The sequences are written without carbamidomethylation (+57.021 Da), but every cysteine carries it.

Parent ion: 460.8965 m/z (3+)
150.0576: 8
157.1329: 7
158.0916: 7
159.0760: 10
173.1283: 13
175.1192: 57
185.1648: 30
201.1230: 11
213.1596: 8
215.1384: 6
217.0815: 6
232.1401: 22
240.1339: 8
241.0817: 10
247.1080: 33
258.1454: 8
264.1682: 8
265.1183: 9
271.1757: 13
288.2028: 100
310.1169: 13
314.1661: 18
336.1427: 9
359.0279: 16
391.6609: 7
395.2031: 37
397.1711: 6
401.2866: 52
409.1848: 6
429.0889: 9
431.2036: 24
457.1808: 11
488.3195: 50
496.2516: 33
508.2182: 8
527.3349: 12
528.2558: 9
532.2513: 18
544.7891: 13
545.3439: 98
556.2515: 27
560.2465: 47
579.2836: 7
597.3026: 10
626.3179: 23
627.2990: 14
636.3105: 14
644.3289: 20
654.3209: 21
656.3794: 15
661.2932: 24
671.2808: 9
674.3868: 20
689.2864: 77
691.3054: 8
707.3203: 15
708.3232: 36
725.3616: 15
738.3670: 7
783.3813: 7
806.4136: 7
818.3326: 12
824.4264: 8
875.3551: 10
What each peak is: 158.0916 [y1-NH3]; 173.1283 [internal SL-CO]; 175.1192 [y1]; 201.1230 [internal SL]; 240.1339 [internal GSL-H2O]; 258.1454 [internal GSL]; 264.1682 [y5-H2O++]; 265.1183 [a2]; 271.1757 [y2-NH3]; 288.2028 [y2]; 401.2866 [y3]; 431.2036 [b3-H2O]; 488.3195 [y4]; 527.3349 [y5-H2O]; 544.7891 [y9++]; 545.3439 [y5]; 560.2465 [b4-H2O]; 626.3179 [y10++]; 656.3794 [y6-H2O]; 674.3868 [y6]; 689.2864 [b5-H2O]; 818.3326 [b6-H2O]; 875.3551 [b7-H2O]
Leading candidate: EYREEEGSLLR
P(correct): 0.99
Modified residues: none; Formula: C58H93N17O22; Theoretical neutral mass: 1379.6681 Da; Error: -0.3 ppm; Share of listed intensity explained: 54%; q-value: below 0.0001; Source protein: Type II/III secretion system secretin-like domain-containing protein (aq_585, O66850); Species: Aquifex aeolicus
Another precursor seems to contribute: VGDHFVAGTTYGR (3+, m/z 460.56): 232.1401 [y2]; 395.2031 [y3]; 409.1848 [b4]; 496.2516 [y4]; 556.2515 [b5]; 597.3026 [y5]; 654.3209 [y6]; 725.3616 [y7]; 783.3813 [b8]; 824.4264 [y8]

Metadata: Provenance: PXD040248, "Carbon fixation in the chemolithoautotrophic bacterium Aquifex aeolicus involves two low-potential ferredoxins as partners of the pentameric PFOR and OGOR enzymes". Organism: Aquifex aeolicus. The sample was digested using trypsin. Mass spectrometer: Q Exactive. Fragmentation method: HCD.